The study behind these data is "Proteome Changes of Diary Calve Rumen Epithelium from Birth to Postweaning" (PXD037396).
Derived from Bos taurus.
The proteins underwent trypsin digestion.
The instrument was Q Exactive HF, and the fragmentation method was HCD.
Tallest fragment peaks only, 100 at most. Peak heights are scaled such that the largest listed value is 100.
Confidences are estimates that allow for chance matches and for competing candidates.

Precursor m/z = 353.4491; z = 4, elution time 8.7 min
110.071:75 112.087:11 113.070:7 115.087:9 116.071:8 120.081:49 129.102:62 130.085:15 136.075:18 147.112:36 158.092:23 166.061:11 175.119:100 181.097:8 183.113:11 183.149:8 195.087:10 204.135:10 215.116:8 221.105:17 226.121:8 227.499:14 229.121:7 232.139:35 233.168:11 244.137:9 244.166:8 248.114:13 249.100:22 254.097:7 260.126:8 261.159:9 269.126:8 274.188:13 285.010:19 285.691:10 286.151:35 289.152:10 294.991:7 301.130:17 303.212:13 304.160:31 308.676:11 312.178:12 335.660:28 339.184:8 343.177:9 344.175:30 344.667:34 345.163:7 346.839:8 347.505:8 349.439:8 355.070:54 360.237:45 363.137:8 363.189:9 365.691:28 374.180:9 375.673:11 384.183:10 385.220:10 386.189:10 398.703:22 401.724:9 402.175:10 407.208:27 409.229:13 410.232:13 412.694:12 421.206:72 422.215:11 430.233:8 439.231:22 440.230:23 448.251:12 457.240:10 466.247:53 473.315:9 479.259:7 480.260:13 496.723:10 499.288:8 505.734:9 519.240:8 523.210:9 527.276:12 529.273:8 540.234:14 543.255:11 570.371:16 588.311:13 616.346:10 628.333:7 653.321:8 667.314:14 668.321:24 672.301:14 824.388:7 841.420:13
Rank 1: (pyro)-QNHRPPQPLKGR, probability 99%
Backbone bonds with an ion: 7 of 11; Observed mass: 1409.767 Da
Explained peaks:
immonium H	110.07
immonium R-NH3	112.09
y1-NH3	158.09
y1	175.12
y2-NH3	215.12
y2	232.14
b4++	260.13
y5++	285.69
y3	360.24
b3	363.14
b7-NH3++	412.69
b7++	421.21
y4	473.32
b4	519.24
y5	570.37
b7-NH3	824.39
b7	841.42